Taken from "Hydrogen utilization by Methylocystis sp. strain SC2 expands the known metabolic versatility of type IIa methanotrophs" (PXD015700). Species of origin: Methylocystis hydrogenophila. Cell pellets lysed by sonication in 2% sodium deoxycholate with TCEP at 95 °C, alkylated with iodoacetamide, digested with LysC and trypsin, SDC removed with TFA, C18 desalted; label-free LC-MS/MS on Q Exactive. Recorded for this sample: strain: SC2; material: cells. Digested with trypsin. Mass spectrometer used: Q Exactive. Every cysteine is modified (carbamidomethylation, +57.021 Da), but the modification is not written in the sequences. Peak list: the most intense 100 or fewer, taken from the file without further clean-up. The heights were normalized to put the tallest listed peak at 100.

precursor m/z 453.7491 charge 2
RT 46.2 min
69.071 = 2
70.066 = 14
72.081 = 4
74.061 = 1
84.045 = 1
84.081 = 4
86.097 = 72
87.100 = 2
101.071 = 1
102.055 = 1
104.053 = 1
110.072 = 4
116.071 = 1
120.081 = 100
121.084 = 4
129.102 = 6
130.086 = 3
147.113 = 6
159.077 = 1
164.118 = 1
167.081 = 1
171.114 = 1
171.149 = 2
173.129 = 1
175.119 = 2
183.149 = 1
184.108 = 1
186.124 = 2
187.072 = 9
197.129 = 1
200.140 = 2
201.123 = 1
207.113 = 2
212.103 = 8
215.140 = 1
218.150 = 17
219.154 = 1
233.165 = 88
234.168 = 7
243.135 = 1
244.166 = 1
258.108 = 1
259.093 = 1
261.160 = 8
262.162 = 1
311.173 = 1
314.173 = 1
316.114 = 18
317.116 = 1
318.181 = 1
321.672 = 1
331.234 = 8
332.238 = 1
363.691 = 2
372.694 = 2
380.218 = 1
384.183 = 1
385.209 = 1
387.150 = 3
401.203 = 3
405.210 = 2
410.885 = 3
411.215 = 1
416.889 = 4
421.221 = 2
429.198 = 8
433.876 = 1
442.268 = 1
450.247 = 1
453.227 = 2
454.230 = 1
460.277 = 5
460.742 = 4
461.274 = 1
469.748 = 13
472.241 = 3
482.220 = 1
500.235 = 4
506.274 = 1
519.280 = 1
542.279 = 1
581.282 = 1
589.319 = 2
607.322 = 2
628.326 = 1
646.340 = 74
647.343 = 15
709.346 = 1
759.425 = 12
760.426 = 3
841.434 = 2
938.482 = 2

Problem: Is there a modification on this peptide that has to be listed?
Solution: The answer is no.

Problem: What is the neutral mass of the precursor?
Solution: Subtract 1.00728 from the m/z and multiply the result by 2: 905.484 Da.

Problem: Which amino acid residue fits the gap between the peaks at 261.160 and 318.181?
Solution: The two peaks differ by 57.021; this matches glycine (G), residue mass 57.021.

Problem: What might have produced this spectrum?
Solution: FIGEEIAK
P(correct): 99%
Competing matches: nothing close

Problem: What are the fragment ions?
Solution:
- imm E-H2O, 84.045
- imm K-NH3, 84.081
- imm L/I, 86.097
- imm L/I M+1, 87.100
- imm E, 102.055
- imm F, 120.081
- imm F M+1, 121.084
- y1-H2O, 129.102
- y1-NH3, 130.086
- y1, 147.113
- int. GE-CO, 159.077
- int. IG, 171.114
- int. GE, 187.072
- y2-H2O, 200.140
- y2-NH3, 201.123
- int. EI-CO, 215.140
- y2, 218.150
- y2 M+1, 219.154
- a2, 233.165
- a2 M+1, 234.168
- int. EI, 243.135
- int. EE, 259.093
- b2, 261.160
- b2 M+1, 262.162
- int. EIA, 314.173
- int. GEE, 316.114
- int. GEE M+1, 317.116
- b3, 318.181
- y3, 331.234
- y3 M+1, 332.238
- y7(2+), 380.218
- int. IGEE, 429.198
- y4-H2O, 442.268
- y4, 460.277
- y5, 589.319
- y6-H2O, 628.326
- y6, 646.340
- y6 M+1, 647.343
- y7, 759.425
- y7 M+1, 760.426
Likely co-fragmented peptide: IPNVPPHTVTMR, 3+, precursor 454.58. Ions: y1 175.119, y4 506.274, y5 607.322, y7 841.434, y8 938.482